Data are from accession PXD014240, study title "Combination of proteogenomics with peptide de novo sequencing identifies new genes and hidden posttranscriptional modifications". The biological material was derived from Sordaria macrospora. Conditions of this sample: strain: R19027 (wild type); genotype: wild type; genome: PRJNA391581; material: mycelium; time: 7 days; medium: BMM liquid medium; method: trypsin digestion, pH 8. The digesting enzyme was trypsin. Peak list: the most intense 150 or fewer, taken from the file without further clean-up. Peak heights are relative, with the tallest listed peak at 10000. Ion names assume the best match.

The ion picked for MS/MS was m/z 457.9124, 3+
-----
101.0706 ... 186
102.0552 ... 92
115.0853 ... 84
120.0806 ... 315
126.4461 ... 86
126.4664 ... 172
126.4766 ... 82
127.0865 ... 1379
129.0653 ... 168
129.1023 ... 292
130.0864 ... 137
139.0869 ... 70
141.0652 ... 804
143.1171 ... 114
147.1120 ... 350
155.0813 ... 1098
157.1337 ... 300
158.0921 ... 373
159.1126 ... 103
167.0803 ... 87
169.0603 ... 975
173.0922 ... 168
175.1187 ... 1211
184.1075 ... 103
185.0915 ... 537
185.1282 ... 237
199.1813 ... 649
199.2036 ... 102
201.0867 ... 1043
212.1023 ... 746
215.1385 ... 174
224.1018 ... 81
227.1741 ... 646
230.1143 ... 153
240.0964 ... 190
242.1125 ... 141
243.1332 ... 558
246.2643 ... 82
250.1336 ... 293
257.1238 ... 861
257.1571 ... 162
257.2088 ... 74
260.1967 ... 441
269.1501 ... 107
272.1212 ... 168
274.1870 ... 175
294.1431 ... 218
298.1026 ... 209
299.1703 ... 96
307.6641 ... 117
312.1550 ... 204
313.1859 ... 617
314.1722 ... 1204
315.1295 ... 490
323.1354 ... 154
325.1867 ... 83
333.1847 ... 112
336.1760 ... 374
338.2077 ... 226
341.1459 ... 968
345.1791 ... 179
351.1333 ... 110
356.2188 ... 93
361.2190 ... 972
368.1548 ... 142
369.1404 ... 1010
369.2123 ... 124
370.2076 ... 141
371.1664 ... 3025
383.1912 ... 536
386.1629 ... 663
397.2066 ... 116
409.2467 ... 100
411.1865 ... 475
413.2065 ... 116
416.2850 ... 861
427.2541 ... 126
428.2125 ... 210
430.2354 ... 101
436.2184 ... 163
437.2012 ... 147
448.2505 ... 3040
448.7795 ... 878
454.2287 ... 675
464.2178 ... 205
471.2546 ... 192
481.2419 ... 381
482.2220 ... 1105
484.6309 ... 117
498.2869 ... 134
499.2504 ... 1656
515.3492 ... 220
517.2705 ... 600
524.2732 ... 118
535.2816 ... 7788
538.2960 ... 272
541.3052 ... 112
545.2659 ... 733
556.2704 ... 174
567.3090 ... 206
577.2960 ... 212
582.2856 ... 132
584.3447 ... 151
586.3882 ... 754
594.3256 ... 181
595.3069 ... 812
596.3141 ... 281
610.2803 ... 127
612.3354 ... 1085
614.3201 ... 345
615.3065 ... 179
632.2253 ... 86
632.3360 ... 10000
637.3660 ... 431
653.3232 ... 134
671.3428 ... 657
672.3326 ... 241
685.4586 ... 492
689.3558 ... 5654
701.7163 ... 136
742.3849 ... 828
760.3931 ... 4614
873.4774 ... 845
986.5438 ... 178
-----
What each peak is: internal AG-CO = 101.0706, E immonium = 102.0552, internal GP-CO = 127.0865, internal AG = 129.0653, internal GP = 155.0813, internal LA-CO = 157.1337, a2 = 158.0921, internal PS-H2O = 167.0803, b2-NH3 = 169.0603, internal AE-CO = 173.0922, y1 = 175.1187, internal PS = 185.0915, internal LA = 185.1282, internal LL-CO = 199.1813, internal AE = 201.0867, internal EL-CO = 215.1385, internal GPS-H2O = 224.1018, internal LL = 227.1741, b3-NH3 = 240.0964, internal GPS = 242.1125, internal EL = 243.1332, b3 = 257.1238, y2-NH3 = 257.1571, internal PSS = 272.1212, y2 = 274.1870, y6-H2O++ = 307.6641, internal AEL = 314.1722, internal NAE = 315.1295, y7-H2O++ = 336.1760, internal ELL-H2O = 338.2077, y7++ = 345.1791, internal ELL = 356.2188, y3 = 361.2190, b4-H2O = 368.1548, b4-NH3 = 369.1404, b4 = 386.1629, internal AELL = 427.2541, internal NAEL = 428.2125, y4-H2O = 430.2354, y4 = 448.2505, a5 = 471.2546, b5-H2O = 481.2419, b5-NH3 = 482.2220, b5 = 499.2504, y5-H2O = 517.2705, y5 = 535.2816, b6-H2O = 594.3256, b6-NH3 = 595.3069, b6-NH3 M+1 = 596.3141, b6 = 612.3354, y6-H2O = 614.3201, y6-NH3 = 615.3065, y6 = 632.3360, y7-H2O = 671.3428, y7-NH3 = 672.3326, y7 = 689.3558, y8-H2O = 742.3849, y8 = 760.3931, y9 = 873.4774
Ranked matches:
#1 ANAELLAGPSSSVR	99%
Elemental formula: C57H98N18O21; Error: -0.0 ppm; Bonds covered: 11 of 13; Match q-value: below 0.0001; Protein's organism: Sordaria macrospora; Residues the ladder does not order: A1-A3